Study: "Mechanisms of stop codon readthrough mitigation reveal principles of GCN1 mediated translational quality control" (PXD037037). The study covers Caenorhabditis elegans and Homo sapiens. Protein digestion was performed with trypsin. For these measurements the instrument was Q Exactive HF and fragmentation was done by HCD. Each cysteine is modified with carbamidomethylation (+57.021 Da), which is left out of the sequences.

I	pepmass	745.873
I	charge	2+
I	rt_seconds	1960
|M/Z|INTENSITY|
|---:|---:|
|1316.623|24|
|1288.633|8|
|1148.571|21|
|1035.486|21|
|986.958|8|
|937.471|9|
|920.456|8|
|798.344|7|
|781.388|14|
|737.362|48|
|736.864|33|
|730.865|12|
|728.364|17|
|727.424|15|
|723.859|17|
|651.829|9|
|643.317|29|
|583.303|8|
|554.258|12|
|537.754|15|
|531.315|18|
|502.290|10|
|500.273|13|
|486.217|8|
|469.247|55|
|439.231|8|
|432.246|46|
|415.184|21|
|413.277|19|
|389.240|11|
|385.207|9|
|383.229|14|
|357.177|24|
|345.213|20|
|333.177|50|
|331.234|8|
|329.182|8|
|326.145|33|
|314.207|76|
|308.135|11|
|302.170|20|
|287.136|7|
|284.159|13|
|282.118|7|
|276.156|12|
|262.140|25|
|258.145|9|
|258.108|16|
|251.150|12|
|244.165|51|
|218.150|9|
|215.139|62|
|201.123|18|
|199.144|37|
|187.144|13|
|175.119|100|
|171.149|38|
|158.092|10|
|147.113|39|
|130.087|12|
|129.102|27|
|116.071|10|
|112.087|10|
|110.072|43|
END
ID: STHLDRYNSIER (prob. 0.99)
Modified residues: none; Chemical formula: C62H99N21O22; Calculated monoisotopic mass: 1489.7274 Da; Neutral mass: 1489.731 Da; Cleavage: one end was not made by the enzyme; Residues the ladder does not order: S1-T2, Y7-S9, I10-E11
Labelled peaks: 175.119 y1+; 469.247 y7++; 737.362 precursor-NH3++; 110.072 immonium H; 736.864 precursor-H2O++; 326.145 b3+; 643.317 y10-NH3++; 1316.623 b11+; 1148.571 y9-NH3+; 1035.486 y8-NH3+; 537.754 b9++; 781.388 y6+; 554.258 b5+; 308.135 b3-H2O+; 158.092 y1-NH3+; 112.087 immonium R-NH3; 651.829 y10++; 439.231 b4+; 1288.633 a11+; 583.303 y9++; 920.456 y7-NH3+; 287.136 y2-NH3+